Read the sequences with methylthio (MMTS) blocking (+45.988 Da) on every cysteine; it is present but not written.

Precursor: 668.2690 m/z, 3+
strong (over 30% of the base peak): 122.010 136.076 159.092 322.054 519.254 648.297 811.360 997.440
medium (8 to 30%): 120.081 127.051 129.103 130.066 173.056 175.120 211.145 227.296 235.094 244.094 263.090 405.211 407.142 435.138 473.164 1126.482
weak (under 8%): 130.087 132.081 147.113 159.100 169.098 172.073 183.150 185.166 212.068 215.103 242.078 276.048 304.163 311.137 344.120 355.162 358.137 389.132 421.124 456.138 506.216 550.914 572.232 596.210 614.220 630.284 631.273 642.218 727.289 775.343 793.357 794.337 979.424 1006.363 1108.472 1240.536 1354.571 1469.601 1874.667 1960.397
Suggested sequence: GDCIVDGGNEWYENTER
ID confidence: confident
Mods: only the fixed ones | Chemical formula: C82H119N23O32S2 | Order not shown by the fragments: G1-D2
Assignments:
811.360 → y6
648.297 → y5
159.092 → imm W
136.076 → imm Y
997.440 → y7
322.054 → b3
519.254 → y4
175.120 → y1
235.094 → CI-CO internal
435.138 → b4
407.142 → a4
173.056 → b2
405.211 → y3
244.094 → NE internal
263.090 → CI internal
1126.482 → y8
358.137 → GGNE internal
344.120 → DGGN internal
1108.472 → y8-H2O
631.273 → y5-NH3
1006.363 → b10
630.284 → y5-H2O
793.357 → y6-H2O
304.163 → y2
1469.601 → y12
794.337 → y6-NH3
215.103 → VD internal
979.424 → y7-H2O
172.073 → GN internal
1240.536 → y9
1354.571 → y11

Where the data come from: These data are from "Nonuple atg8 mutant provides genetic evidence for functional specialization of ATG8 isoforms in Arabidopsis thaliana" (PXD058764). Biological source: Arabidopsis thaliana. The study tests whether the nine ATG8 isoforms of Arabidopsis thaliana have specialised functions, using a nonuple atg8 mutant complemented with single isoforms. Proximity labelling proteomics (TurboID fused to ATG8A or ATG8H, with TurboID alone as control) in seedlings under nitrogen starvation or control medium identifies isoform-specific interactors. The digest was prepared with trypsin. Instrument and fragmentation method: Orbitrap Exploris 480, HCD.